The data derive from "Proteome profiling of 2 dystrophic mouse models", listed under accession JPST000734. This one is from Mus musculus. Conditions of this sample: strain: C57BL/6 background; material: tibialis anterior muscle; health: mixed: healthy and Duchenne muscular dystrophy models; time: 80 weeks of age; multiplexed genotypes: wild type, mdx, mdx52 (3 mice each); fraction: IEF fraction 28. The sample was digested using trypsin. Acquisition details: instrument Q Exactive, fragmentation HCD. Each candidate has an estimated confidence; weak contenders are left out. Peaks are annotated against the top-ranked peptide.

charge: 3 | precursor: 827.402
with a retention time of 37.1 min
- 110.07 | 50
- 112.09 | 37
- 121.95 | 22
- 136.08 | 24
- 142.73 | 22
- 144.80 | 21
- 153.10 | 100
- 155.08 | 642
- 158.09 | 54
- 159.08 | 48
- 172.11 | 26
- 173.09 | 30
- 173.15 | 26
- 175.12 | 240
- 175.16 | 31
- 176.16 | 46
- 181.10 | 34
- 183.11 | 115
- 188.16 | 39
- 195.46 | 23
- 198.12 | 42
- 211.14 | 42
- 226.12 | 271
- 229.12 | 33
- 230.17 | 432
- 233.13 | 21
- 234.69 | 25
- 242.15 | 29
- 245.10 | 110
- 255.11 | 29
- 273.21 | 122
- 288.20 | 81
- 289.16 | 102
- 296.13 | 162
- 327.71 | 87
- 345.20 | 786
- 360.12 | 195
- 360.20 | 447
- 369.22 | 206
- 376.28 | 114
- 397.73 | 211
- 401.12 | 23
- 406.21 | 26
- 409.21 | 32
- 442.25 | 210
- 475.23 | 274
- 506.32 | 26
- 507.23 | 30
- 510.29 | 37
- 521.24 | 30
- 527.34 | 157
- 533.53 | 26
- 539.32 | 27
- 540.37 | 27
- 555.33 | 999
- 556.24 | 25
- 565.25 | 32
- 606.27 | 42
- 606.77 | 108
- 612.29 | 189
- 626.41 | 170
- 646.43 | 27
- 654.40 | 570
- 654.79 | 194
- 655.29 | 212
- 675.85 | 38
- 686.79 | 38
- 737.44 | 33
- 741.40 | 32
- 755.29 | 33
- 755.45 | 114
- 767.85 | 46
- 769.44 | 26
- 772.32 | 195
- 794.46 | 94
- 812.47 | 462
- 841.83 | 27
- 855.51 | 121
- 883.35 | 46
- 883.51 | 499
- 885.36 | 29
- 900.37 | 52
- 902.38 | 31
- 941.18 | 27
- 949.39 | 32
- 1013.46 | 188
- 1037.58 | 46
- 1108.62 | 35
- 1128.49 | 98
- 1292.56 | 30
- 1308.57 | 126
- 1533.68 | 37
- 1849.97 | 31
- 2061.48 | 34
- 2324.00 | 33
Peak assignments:
ion	m/z
y1 +R	175.12
y2 +N	289.16
y3 +A	360.20
y4 +D	475.23
y5 +H	612.29
y6 +C[Carbamidomethyl]	772.32
y7 +Q	900.37
y8 +L	1013.46
y8++	507.23
y9 +D	1128.49
y11++ +PM[Oxidation]	686.79
b1 +[TMT6plex]-D	345.20
b2 +P	442.25
b3 +L	555.33
b4 +V	654.40
b5 +T	755.45
b6 +G	812.47
b7 +A	883.51
b9 +PG	1037.58
b10 +A	1108.62
y1-NH3	158.09
y6-NH3	755.29
y7-NH3	883.35
y9-NH3++	556.24
y11-CH4SO	1308.57
y11-CH4SO++	654.79
y14-CH4SO	1533.68
b5-H2O	737.44
b6-H2O	794.46
a3	527.34
a4	626.41
a7	855.51
internal-PG	155.08
internal-TG	159.08
internal-PL	211.14
internal-GAP	226.12
internal-DL	229.12
internal-LQ	242.15
internal-PM[Oxidation]	245.10
internal-PM[Oxidation]D	360.12
internal-PLVTGA	539.32
H immonium	110.07
R-NH3 immonium	112.09
tag ion	230.17
y11-CH4SO++ iso1	655.29
Best candidate: [TMT6plex]-DPLVTGAPGAPM[Oxidation]DLQC[Carbamidomethyl]HDANR
Estimated probability: 80%
Alternatives: [TMT6plex]-DPLVTGAPGAP[Oxidation]MDLQC[Carbamidomethyl]HDANR (confidence 15%)
From protein: Myomesin 2 (Myom2, Q14BI5)
Precursor neutral mass: 2479.184 Da